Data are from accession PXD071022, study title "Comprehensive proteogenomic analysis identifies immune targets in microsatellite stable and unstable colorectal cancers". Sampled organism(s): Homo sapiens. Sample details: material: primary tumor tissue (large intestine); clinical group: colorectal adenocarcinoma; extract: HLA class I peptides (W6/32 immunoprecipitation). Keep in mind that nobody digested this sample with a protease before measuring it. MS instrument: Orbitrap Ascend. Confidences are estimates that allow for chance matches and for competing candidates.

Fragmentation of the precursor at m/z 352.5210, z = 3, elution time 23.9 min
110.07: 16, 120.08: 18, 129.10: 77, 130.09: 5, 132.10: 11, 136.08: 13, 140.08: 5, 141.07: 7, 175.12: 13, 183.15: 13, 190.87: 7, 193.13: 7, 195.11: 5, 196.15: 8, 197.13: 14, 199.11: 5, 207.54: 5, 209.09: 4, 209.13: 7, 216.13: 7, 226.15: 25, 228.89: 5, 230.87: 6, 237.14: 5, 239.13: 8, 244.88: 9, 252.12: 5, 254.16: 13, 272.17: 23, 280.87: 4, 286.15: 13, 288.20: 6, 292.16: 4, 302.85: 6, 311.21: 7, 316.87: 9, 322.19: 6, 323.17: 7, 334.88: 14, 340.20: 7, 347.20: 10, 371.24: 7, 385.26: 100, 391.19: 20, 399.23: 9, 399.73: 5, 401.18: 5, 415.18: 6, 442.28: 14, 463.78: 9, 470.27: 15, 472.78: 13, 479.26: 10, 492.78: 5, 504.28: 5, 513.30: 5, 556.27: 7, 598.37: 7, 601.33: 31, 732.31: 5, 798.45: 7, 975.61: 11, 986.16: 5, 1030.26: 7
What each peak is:
385.26: y3
226.15: b2
132.10: y1
209.13: b2-NH3
340.20: b3
556.27: b5
193.13: y3++
323.17: b3-NH3
288.20: y2
322.19: b3-H2O
Hits:
- KPNESDPRL, 0.99
Modified residues: none
Chemical formula: C44H74N14O16
Calculated monoisotopic mass: 1054.5407 Da
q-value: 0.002
From protein: Rap guanine nucleotide exchange factor 2 (RAPGEF2, Q9Y4G8)
Species: Homo sapiens
Order not shown by the fragments: K1-P2, E4-S5
Another precursor seems to contribute: RELAKAEKL/3 at m/z 353.22, with b2 286.15, b3 399.23, b4 470.27, b5 598.37, b7 798.45